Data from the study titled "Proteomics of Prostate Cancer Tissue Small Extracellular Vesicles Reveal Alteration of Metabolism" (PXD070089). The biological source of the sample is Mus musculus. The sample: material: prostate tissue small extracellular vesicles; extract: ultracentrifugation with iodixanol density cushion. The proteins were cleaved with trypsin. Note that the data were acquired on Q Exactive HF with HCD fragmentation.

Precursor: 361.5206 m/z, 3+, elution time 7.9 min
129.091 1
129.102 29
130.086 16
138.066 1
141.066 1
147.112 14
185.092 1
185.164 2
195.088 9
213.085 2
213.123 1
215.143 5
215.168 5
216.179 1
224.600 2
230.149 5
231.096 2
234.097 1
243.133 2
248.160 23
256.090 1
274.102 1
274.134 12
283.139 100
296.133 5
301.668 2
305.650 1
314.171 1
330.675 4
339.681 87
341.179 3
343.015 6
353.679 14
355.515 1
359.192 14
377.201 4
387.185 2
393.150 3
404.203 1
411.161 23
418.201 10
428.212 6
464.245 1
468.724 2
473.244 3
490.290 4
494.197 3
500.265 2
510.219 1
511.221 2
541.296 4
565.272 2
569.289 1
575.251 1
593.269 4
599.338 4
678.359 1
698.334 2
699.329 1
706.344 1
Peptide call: HLEGQLEEK
Reliability: likely, 70%
Precursor neutral mass: 1081.540 Da
Assigned peaks: 147.11 is y1 | 473.24 is y8^2 | 565.27 is b5 | 283.14 is b5^2 | 678.36 is b6 | 339.68 is b6^2 | 404.20 is b7^2 | 468.72 is b8^2 | 129.10 is y1-H2O | 130.09 is y1-NH3 | 387.19 is y3-H2O | 464.25 is y8-H2O^2 | 274.13 is b5-H2O^2 | 330.68 is b6-H2O^2 | 355.52 is precursor-H2O^3 | 243.13 is LE internal | 428.21 is LEGQ internal